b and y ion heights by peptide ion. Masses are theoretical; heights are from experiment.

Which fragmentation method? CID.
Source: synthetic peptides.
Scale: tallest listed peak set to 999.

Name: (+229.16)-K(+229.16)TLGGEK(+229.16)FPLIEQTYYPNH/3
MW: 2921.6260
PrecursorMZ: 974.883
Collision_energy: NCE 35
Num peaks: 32
367.172 80 y3
458.305 10 b5++
530.236 40 y4
587.428 30 b1
687.838 20 y11++
688.476 10 b2
693.299 10 y5
701.455 40 b7++
761.372 30 y12++
774.990 110 b8++
794.347 30 y6
801.560 30 b3
823.516 20 b9++
858.581 10 b4
880.058 90 b10++
915.603 10 b5
922.405 80 y7
936.600 150 b11++
940.001 30 y13++
1001.121 60 b12++
1044.645 30 b6
1051.448 20 y8
1061.544 20 y16++
1065.151 150 b13++
1115.674 180 b14++
1168.610 20 y18++
1197.206 440 b15++
1278.738 999 b16++
1374.669 40 y11
1384.286 230 b18++
1401.903 40 b7
1548.972 40 b8

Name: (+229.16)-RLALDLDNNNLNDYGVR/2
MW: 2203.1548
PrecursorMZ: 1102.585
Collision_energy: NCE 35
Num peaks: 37
331.209 10 y3
386.271 30 b1
475.738 30 y8++
494.272 659 y4
499.355 10 b2
570.393 20 b3
609.299 20 y5
683.477 60 b4
684.875 40 b10++
723.342 20 y6
741.417 20 b11++
761.350 10 y13++
798.503 999 b5
817.892 10 y14++
836.426 50 y7
853.411 10 y15++
855.952 80 b13++
911.588 60 b6
937.484 40 b14++
950.469 30 y8
1026.615 929 b7
1064.512 110 y9
1140.657 30 b8
1178.555 809 y10
1254.700 20 b9
1293.582 40 y11
1368.743 40 b10
1406.666 729 y12
1481.827 20 b11
1521.693 70 y13
1595.870 30 b12
1634.777 10 y14
1705.814 30 y15
1710.897 759 b13
1818.898 40 y16
1873.961 10 b14
1930.982 20 b15

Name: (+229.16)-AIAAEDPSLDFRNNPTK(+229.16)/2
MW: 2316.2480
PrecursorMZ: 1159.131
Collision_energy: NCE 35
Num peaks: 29
376.276 10 y1
414.291 60 b2
485.328 70 b3
556.366 60 b4
574.376 40 y3
685.408 80 b5
688.419 20 y4
758.404 10 b12++
759.417 400 y11++
800.435 839 b6
802.462 20 y5
816.931 30 y12++
952.489 10 y15++
958.563 10 y6
984.520 10 b8
1009.031 30 y16++
1097.604 20 b9
1105.632 450 y7
1212.631 250 b10
1220.658 30 y8
1359.699 10 b11
1515.800 10 b12
1517.827 999 y11
1629.843 10 b13
1632.854 40 y12
1743.886 30 b14
1761.897 20 y13
1832.934 20 y14
1903.971 20 y15

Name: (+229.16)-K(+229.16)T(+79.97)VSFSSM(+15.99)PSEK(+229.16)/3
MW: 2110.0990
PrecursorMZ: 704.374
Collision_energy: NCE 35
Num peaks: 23
345.205 20 y4++
376.276 50 y1
384.725 210 b2++
434.259 60 b3++
477.775 20 b4++
505.318 20 y2
551.309 20 b5++
579.289 10 y8++
587.428 10 b1
592.350 20 y3
594.825 30 b6++
622.805 20 y9++
638.341 20 b7++
672.339 999 y10++
689.403 260 y4
836.439 20 y5
867.510 10 b3
868.423 20 b11++
923.471 30 y6
1010.503 30 y7
1157.571 20 y8
1244.603 40 y9
1343.671 20 y10

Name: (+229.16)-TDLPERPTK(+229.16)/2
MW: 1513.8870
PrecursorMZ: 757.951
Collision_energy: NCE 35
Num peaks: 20
331.218 40 b1
365.742 40 y4++
376.276 100 y1
446.245 420 b2
471.266 10 b6++
478.790 90 y6++
535.332 999 y7++
559.329 110 b3
570.317 40 b8++
574.376 160 y3
592.845 50 y8++
656.382 30 b4
730.477 250 y4
785.424 120 b5
859.520 10 y5
941.525 60 b6
956.573 160 y6
1069.657 360 y7
1139.626 40 b8
1184.684 40 y8

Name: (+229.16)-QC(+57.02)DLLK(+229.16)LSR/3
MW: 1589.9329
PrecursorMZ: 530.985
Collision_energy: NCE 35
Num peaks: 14
175.119 40 y1
358.229 40 b1
375.235 10 y3
423.292 10 y5++
479.834 999 y6++
518.259 20 b2
537.348 10 y7++
608.860 200 b6++
617.363 50 y8++
633.286 410 b3
665.402 120 b7++
708.918 230 b8++
732.493 20 y4
746.370 30 b4

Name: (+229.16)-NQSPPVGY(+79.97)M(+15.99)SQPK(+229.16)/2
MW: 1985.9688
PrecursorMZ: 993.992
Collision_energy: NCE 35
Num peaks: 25
344.213 130 b1
376.276 70 y1
472.272 350 b2
473.328 919 y2
559.304 999 b3
601.387 60 y3
656.357 80 b4
666.317 10 y9++
688.419 80 y4
714.843 90 y10++
753.409 20 b5
835.455 60 y5
852.478 310 b6
909.499 60 b7
1078.484 20 y6
1135.506 210 y7
1152.529 50 b8
1234.574 30 y8
1299.564 40 b9
1331.627 180 y9
1386.596 10 b10
1428.680 939 y10
1514.655 260 b11
1515.712 250 y11
1611.708 10 b12

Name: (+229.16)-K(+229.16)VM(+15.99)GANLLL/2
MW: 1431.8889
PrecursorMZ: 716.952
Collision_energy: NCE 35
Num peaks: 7
472.313 26 y4
481.299 26 b5++
538.320 237 b6++
587.428 53 b1
594.862 789 b7++
651.404 999 b8++
686.497 79 b2